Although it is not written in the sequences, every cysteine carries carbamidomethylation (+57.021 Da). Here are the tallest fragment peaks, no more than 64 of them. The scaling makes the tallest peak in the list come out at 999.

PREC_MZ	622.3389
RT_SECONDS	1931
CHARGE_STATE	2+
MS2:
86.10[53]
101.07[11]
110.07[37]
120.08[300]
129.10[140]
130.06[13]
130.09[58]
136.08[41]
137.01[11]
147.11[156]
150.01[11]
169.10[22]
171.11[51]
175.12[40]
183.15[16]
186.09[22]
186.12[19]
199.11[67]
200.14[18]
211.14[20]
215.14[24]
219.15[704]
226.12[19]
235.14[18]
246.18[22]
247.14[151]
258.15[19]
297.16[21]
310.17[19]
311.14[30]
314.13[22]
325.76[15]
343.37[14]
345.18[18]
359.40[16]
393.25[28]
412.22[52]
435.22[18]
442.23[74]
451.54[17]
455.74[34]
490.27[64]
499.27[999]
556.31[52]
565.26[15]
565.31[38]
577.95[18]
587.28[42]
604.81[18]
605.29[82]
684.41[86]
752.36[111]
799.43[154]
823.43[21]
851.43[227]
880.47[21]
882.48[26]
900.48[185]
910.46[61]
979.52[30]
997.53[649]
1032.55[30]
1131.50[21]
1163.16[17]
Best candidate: FVPTDKYFVK (0.99)
PTMs: none; Formula: C62H90N12O15; Theoretical neutral mass: 1242.6649 Da; Precursor error: -1.3 ppm; Cleavages seen: 8 of 9; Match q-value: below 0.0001
Explained peaks: F immonium (120.08); y1-H2O (129.10); y1-NH3 (130.09); Y immonium (136.08); y1 (147.11); internal PT-CO (171.11); internal PT (199.11); a2 (219.15); y2 (246.18); b2 (247.14); internal YF (311.14); internal PTD (314.13); internal TDK (345.18); y3 (393.25); y7-NH3++ (442.23); y8-H2O++ (490.27); y8++ (499.27); y4 (556.31); internal PTDKY (605.29); y5 (684.41); internal PTDKYF (752.36); y6 (799.43); a7 (823.43); b7 (851.43); y7-H2O (882.48); y7 (900.48); y8-H2O (979.52); y8 (997.53)

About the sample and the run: The specimen is from Prevotella intermedia ATCC 25611 = DSM 20706. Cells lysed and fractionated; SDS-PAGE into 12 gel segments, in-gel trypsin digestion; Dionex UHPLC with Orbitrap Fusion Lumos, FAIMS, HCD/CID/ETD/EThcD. Protease for the digest: trypsin. Instrument for these spectra: Orbitrap Fusion Lumos.